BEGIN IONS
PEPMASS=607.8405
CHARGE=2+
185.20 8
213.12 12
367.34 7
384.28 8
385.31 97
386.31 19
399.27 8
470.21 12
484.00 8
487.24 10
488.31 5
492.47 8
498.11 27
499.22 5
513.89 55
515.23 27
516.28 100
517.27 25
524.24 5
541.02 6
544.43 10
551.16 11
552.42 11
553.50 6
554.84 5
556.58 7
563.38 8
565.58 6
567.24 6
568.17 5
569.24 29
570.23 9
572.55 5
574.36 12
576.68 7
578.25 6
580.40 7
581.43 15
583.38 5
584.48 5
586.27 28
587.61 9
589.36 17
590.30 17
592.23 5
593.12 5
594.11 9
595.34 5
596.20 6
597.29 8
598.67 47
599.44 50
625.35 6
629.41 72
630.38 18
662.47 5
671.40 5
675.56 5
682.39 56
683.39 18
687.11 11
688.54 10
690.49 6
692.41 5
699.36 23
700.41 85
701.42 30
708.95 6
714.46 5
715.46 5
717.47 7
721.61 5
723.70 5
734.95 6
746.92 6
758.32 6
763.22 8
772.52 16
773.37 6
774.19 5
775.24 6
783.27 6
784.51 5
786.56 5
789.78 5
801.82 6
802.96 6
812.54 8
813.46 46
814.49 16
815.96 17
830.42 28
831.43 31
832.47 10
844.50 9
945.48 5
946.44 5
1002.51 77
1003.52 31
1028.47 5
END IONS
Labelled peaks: y3 = 385.31, y4 = 516.28, y5 = 629.41, y6 = 700.41, y7 = 831.43, y8 = 945.48, y9 = 1002.51, b2 = 213.12, b4 = 384.28, b5 = 515.23, b6 = 586.27, b7 = 699.36, b8 = 830.42, b6-NH3 = 569.24, a2 = 185.20, a5 = 487.24, a7 = 671.40, precursor-H2O(2+) = 598.67, y3 M+1 = 386.31, y4 M+1 = 517.27, b6-NH3 M+1 = 570.23, y5 M+1 = 630.38, y6 M+1 = 701.42, y7 M+1 = 832.47, y9 M+1 = 1003.52
Candidate: LVGNMALMPLR (prob. 0.99)
Modifications: none
Chemical formula: C53H95N15O13S2
Theoretical neutral mass: 1213.6675 Da
Precursor mass error: -0.9 ppm
Bonds covered: 7 of 10
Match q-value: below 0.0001
Residues the ladder does not order: L1-V2, P9-R11

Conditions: Sample from Magallana gigas. Proteolysis: trypsin. Fragment m/z values are accurate only to about 0.5.